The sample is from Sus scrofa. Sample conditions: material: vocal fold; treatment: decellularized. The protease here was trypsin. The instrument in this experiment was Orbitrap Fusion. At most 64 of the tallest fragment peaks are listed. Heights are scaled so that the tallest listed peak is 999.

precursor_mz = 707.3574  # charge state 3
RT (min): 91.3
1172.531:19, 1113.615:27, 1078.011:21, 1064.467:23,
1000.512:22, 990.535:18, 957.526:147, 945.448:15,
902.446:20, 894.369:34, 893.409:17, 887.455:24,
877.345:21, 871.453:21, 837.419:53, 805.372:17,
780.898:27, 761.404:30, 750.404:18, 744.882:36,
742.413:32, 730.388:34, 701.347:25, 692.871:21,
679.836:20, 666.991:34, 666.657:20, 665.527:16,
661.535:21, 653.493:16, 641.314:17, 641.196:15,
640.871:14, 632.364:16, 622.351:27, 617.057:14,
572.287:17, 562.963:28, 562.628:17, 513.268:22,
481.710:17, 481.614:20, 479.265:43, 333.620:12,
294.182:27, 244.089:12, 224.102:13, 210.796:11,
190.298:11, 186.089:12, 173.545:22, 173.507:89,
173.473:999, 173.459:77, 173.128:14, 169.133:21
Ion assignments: 957.526 = y9, 479.265 = y9++, 894.369 = b8, 761.404 = y7, 1113.615 = y11, 701.347 = prec-H2O+++, 1064.467 = b10, 877.345 = b8-NH3, 632.364 = y6
Plausible peptides:
- VM(ox)AENEFGIGVPVETVDAVK (0.90)
PTMs: oxidation on M2
Molecular formula: C93H150N22O32S
Theoretical neutral mass: 2119.0507 Da
Mass error: -0.2 ppm
Intensity explained: 15%
Bonds covered: 6 of 19
Measured neutral mass: 2119.050 Da
Residues whose order the peaks leave open: V1-G8, P12-V13, T15-K20